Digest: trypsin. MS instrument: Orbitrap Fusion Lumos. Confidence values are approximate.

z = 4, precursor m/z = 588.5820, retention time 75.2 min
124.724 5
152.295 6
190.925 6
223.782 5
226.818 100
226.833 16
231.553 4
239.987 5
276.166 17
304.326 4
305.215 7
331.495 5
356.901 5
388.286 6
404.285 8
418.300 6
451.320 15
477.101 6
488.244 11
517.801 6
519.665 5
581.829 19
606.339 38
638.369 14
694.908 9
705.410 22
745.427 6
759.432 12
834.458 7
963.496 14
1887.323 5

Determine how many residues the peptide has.
15 residues.

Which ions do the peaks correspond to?
276.17 [y2+] | 488.24 [y4+] | 517.80 [y6++] | 581.83 [y7++] | 638.37 [y8++] | 694.91 [y9++] | 759.43 [y10++] | 404.29 [b1+] | 606.34 [b3+] | 705.41 [b4+] | 834.46 [b5+] | 963.50 [b6+] | 305.22 [intact tag]

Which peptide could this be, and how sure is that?
(tmtpro)-VSDVEELLQK(tmtpro)NPDTR - 0.99